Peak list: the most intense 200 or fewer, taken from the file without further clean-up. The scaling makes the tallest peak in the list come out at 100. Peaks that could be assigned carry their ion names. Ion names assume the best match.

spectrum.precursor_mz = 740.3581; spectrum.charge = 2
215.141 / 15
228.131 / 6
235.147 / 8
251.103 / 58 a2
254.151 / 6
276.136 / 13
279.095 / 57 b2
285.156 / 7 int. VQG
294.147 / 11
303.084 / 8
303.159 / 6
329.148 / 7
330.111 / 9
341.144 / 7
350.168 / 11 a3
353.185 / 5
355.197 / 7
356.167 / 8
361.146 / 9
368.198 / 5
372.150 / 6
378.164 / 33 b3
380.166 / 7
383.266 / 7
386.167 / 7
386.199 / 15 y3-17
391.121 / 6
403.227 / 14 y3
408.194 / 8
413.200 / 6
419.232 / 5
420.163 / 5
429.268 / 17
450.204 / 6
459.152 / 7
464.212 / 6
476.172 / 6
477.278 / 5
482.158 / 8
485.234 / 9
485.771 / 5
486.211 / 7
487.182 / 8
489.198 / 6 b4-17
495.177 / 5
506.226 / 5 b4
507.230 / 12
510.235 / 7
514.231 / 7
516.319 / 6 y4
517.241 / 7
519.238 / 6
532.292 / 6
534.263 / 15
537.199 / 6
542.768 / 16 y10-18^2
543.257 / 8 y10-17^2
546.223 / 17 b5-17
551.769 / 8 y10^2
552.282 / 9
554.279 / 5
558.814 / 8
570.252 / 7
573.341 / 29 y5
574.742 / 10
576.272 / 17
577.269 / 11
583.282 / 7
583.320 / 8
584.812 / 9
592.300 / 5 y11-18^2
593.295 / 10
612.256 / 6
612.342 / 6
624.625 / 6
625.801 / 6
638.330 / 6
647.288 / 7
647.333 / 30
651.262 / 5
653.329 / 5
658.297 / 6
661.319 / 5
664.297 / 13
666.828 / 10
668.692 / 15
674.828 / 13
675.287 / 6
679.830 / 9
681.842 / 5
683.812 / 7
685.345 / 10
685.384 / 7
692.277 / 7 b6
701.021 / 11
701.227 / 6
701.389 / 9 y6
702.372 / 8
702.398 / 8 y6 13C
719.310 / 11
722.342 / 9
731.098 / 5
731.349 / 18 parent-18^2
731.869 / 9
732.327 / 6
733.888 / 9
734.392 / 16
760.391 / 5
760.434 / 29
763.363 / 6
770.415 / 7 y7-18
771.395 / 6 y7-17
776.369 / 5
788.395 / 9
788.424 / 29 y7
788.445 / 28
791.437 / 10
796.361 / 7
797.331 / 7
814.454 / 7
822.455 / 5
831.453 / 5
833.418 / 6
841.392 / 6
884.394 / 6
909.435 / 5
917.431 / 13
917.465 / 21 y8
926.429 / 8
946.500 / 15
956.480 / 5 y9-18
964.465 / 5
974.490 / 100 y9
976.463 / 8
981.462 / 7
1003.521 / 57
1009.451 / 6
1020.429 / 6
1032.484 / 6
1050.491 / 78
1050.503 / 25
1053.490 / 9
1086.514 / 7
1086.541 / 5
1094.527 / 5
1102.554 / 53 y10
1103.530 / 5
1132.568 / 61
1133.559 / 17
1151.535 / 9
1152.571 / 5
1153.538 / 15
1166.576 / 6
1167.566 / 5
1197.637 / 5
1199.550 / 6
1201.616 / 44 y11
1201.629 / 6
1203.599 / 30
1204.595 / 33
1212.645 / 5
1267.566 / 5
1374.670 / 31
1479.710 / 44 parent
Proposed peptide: DYVQGESQGLLDR
Assignment confidence: 99%
Competing matches: none
Modified residues: none; Precursor mass error: +1.0 ppm; Matched intensity: 32%; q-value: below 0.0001; Protein match: Beta-lactamase repressor (CCNA_03622, A0A0H3CFG0); Position in protein: 72-84

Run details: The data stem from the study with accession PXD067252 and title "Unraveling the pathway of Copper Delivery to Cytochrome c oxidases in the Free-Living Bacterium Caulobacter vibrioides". Material from Caulobacter vibrioides NA1000 was analysed. Experimental condition: strain: NA1000; material: whole cells. The proteins underwent trypsin digestion. Data acquired on timsTOF Pro.